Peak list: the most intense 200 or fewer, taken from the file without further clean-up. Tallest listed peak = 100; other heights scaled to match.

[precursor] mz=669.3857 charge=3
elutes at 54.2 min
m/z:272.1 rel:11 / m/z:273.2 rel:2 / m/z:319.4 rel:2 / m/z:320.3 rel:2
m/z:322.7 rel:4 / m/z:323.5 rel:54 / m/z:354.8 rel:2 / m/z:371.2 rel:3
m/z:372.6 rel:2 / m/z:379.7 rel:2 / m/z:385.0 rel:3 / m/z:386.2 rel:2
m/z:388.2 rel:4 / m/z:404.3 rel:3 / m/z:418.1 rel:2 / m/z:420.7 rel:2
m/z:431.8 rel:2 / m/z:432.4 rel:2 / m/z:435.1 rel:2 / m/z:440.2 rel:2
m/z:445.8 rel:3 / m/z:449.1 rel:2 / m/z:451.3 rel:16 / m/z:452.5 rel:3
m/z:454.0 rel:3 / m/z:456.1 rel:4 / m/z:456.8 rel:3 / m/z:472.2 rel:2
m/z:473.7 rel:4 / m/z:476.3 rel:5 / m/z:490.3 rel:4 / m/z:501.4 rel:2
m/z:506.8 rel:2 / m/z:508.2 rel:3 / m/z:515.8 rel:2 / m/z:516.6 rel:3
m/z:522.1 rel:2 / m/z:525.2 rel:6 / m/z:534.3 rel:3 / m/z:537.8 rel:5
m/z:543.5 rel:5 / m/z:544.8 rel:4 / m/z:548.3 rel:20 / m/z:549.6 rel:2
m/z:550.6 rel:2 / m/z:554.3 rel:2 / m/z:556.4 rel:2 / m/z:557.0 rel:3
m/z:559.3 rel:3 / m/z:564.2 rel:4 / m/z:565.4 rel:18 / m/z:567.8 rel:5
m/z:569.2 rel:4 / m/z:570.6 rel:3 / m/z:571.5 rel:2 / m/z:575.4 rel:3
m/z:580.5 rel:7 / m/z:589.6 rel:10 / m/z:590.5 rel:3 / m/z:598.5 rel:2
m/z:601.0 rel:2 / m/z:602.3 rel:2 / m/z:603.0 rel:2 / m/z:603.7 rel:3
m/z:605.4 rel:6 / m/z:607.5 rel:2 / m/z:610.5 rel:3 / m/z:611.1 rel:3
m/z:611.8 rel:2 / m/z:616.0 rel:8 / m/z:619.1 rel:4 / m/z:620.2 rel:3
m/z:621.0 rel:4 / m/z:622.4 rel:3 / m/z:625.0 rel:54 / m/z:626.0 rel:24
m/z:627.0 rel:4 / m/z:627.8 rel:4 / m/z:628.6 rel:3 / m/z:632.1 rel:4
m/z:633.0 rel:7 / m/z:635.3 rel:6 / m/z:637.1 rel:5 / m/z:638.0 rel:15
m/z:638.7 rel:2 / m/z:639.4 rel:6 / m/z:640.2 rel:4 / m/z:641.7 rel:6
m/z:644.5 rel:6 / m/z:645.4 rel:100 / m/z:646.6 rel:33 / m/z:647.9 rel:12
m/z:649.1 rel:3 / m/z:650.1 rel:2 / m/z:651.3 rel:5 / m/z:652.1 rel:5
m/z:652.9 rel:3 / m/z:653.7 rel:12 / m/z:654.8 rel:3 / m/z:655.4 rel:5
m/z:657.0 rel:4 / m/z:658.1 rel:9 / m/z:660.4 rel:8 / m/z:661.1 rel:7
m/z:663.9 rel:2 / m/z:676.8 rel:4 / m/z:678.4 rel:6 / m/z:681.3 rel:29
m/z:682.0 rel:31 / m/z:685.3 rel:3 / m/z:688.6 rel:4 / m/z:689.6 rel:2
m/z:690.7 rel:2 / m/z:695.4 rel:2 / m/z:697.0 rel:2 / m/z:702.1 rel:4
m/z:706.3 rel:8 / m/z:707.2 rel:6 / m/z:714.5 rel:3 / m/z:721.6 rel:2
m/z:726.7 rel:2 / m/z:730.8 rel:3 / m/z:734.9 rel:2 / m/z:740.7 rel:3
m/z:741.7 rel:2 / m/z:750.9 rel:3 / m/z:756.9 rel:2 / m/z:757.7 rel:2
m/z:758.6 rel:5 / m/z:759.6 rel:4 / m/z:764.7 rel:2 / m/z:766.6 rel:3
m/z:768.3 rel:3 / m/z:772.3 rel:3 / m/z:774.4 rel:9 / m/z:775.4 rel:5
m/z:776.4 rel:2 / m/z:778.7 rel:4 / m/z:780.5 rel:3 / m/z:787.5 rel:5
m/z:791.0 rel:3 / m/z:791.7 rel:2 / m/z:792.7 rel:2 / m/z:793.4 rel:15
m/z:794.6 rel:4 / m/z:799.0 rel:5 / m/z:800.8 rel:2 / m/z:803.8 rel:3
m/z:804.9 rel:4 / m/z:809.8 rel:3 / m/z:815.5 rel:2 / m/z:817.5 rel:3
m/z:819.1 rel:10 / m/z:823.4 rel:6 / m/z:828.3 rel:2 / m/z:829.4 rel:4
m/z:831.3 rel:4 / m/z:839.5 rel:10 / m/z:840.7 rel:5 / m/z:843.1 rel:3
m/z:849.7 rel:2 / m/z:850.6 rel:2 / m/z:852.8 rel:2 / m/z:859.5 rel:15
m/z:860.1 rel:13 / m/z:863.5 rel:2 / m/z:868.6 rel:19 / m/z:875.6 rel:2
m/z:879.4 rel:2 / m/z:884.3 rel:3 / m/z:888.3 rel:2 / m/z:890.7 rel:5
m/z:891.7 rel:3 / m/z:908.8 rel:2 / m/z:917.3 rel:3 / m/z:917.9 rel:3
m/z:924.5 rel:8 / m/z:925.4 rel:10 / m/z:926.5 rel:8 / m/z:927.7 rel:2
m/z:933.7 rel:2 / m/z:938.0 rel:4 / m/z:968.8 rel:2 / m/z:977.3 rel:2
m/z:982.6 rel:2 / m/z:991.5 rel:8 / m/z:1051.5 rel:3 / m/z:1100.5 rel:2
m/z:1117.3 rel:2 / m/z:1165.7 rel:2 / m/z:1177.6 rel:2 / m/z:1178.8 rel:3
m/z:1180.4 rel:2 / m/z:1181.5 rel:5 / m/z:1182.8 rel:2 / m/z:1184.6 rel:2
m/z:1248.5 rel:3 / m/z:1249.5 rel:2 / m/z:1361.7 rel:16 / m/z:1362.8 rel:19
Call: [+304.2071]-TGATASPSAEALPPK[+304.2071]
Confidence in the match: 99%
Modified residues: a TMTpro tag on the N-terminus and a TMTpro tag on K15 | Chemical formula: C76[13C]14H150N18[15N]4O28 | Monoisotopic mass: 2005.1341 Da | Mass error: +0.6 ppm | Matched intensity: 31% | Species: Mus musculus | Observed mass: 2005.135 Da | Order not shown by the fragments: T1-A3, P7-E10
Assigned peaks: 323.5 is y3++, 451.3 is y1, 452.5 is y1 isotope, 534.3 is b3, 548.3 is y2, 589.6 is b10++, 616.0 is b11-H2O++, 625.0 is b11++, 635.3 is b4, 645.4 is y3, 681.3 is b12++, 706.3 is b5, 758.6 is y4, 793.4 is b6, 794.6 is b6 isotope, 1177.6 is b10, 1361.7 is b12

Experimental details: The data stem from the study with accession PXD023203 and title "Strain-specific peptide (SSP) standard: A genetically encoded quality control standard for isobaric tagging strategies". Derived from Mus musculus. Experimental condition: material: liver; mixed channels: liver from 8 mouse strains (129S1/SvImJ, A/J, C57BL/6J, CAST/EiJ, NOD/ShiLtJ, NZO/HlLtJ, PWK/PhJ, WSB/EiJ). The protease used was trypsin. Fragmentation: CID; instrument: Orbitrap Eclipse. Fragment m/z values are accurate only to about 0.5.